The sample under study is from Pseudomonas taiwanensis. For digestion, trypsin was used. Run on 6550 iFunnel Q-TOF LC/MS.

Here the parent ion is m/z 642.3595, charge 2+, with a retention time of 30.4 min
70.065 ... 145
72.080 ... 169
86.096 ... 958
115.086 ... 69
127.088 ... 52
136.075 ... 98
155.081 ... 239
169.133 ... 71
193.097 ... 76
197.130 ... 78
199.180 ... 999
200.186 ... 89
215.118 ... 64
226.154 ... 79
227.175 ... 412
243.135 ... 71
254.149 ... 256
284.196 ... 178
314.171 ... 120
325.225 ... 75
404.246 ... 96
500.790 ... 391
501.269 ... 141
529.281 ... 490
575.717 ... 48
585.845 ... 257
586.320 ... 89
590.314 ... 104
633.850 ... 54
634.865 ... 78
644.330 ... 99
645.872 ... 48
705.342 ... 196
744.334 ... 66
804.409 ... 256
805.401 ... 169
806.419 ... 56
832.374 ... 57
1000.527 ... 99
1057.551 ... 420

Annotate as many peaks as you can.
404.25 -> y4 | 590.31 -> y6 | 705.34 -> y7 | 804.41 -> y8 | 1000.53 -> y10 | 1057.55 -> y11 | 529.28 -> y11^2 | 227.18 -> b2 | 284.20 -> b3 | 501.27 -> y5-18 | 199.18 -> a2 | 633.85 -> prec-17^2 | 127.09 -> internal GP-28 | 155.08 -> internal GP | 169.13 -> internal PV-28 | 197.13 -> internal PV | 254.15 -> internal GPV | 314.17 -> internal VVD | 70.07 -> imm P | 72.08 -> imm V | 86.10 -> imm L/I

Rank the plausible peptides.
ILGPVVDADGISK (near certain)

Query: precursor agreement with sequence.
Theory gives m/z 642.3639; the error is then -6.9 ppm.